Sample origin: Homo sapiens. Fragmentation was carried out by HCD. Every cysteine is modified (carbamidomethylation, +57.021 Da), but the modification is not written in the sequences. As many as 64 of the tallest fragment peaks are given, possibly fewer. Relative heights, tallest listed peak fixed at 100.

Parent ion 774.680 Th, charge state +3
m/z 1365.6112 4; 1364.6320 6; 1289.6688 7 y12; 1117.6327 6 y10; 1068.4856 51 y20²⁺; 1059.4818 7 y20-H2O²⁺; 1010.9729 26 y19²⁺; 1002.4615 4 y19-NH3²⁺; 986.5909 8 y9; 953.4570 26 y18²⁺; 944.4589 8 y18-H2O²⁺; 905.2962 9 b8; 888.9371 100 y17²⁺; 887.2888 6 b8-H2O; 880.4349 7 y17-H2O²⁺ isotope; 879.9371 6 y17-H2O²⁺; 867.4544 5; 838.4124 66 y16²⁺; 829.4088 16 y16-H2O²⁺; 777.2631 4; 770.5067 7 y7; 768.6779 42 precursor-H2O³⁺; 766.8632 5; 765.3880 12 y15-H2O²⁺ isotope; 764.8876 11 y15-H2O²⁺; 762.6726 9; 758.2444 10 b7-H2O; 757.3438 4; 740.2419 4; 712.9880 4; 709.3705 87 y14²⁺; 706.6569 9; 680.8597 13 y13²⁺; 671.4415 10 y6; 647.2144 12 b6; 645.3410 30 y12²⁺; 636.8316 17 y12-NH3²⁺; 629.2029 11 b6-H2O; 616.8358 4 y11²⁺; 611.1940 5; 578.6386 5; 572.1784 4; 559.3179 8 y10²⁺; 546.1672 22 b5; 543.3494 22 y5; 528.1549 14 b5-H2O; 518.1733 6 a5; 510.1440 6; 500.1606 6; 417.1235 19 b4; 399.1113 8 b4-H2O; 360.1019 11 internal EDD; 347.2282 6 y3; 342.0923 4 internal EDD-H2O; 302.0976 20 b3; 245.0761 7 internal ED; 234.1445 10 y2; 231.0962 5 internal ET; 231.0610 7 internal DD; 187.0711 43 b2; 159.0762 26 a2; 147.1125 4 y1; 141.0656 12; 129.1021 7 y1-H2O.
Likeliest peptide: GEDDETEEGAGDMSQ[Deamidated]VKPVLSK
Probability: 99%
Alternative assignments: none found
PTMs: deamidation on Q15
Calculated mass: 2321.0217 Da
Source protein: C-Jun-amino-terminal kinase-interacting protein 3 (MAPK8IP3, Q9UPT6)
Location: 1299-1320
Species: Homo sapiens
Precursor neutral mass: 2321.018 Da
Residues the ladder does not order: G1-E2, S14-Q15, P18-V19